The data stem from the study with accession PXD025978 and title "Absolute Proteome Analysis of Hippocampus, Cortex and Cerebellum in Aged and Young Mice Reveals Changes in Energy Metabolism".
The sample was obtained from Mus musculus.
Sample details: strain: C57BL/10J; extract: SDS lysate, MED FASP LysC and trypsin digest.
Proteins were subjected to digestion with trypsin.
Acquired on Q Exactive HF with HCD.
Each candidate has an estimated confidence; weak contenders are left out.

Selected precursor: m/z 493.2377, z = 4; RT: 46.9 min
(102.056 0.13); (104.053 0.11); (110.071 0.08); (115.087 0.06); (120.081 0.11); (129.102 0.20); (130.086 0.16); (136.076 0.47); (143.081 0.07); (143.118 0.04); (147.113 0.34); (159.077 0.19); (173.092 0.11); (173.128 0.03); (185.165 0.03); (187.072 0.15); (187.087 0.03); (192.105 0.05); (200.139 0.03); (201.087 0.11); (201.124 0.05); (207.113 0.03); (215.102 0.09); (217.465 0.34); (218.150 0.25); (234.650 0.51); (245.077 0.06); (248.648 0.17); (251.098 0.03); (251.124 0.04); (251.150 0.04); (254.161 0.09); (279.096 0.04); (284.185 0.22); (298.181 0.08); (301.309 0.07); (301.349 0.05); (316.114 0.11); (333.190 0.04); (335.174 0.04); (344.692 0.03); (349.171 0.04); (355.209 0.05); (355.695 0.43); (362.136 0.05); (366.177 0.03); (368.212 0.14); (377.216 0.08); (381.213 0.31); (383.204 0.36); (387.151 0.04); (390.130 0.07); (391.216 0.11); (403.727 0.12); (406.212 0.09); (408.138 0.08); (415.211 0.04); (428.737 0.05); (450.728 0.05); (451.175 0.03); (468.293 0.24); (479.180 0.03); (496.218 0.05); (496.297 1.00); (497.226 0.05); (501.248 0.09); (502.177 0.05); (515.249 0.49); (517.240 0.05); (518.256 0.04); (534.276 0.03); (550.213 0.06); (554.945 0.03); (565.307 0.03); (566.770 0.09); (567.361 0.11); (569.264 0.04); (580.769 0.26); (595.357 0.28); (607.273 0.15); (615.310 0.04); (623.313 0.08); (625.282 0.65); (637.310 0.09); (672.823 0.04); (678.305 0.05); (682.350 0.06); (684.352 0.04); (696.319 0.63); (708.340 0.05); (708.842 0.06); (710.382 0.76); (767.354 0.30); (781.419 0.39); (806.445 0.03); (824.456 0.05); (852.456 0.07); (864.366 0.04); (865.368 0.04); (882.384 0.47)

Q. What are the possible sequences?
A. RRQMQEAEMIYQAGMK
How sure: high, 90%
Not ruled out: -

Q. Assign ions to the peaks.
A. [(147.113, "y(1)"), (335.174, "y(3)"), (406.212, "y(4)"), (534.276, "y(5)"), (349.171, "y(6) 2+"), (415.211, "b(6) 2+"), (450.728, "b(7) 2+"), (515.249, "b(8) 2+"), (580.769, "b(9) 2+"), (637.310, "b(10) 2+"), (129.102, "y(1)-H2O"), (130.086, "y(1)-NH3"), (517.240, "y(5)-NH3"), (102.056, "imm(E)"), (104.053, "imm(M)"), (136.076, "imm(Y)")]

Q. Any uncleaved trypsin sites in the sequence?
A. The number of missed sites is 2: after R1 and R2.

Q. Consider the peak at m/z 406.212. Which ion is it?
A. m/z 406.212: y(4), the last 4 residues (AGMK), charge 1+.

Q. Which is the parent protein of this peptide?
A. Protein sel-1 homolog 1 (Sel1l, Q9Z2G6), residues 173 to 188.

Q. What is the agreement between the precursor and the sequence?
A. The calculated m/z comes out at 493.2406, for an error of -5.8 ppm.